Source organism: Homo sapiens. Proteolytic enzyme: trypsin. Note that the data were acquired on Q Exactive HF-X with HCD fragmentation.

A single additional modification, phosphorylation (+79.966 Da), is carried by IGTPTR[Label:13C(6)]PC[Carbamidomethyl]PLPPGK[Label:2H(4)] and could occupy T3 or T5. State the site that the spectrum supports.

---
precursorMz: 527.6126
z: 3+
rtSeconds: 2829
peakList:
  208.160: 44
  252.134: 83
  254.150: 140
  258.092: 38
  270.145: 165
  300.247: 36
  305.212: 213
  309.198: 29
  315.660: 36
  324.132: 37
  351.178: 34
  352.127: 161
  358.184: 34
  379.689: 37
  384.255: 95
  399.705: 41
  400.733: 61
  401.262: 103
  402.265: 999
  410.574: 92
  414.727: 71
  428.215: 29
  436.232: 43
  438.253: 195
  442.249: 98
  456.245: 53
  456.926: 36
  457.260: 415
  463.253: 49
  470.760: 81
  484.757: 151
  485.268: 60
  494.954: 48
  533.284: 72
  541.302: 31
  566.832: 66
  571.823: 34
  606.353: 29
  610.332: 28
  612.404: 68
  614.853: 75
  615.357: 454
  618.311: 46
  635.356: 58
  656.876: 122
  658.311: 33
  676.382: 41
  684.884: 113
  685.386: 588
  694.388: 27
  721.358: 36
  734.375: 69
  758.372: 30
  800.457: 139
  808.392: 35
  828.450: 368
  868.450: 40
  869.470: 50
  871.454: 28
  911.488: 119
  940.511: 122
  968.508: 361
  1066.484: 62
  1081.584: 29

T3 fits b3 at 352.127, y10++ at 566.832 and y11++ at 615.357; the alternative, T5, fails to. Site = T3; peptide = IGT[Phospho]PTR[Label:13C(6)]PC[Carbamidomethyl]PLPPGK[Label:2H(4)].

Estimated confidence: firm, 99%
Explained peaks: y2 208.16; internal PPG 252.13; b3-H3PO4 254.15; internal PC[Carbamidomethyl] 258.09; y3 305.21; a3 324.13; b3 352.13; y4-H2O 384.26; y4 402.27; y11+++ 410.57; b8-H3PO4++ 436.23; b9-H3PO4++ 484.76; prec-H3PO4+++ 494.95; b10-H3PO4++ 541.30; y10++ 566.83; y11-H2O++ 606.35; y6 612.40; y11++ 615.36; internal PTR[Label:13C(6)]PC[Carbamidomethyl] 618.31; y12-H3PO4++ 656.88; y13-H3PO4++ 685.39; y13++ 734.38; b8-H3PO4 871.45; b9-H3PO4 968.51; b9 1066.48; b10-H3PO4 1081.58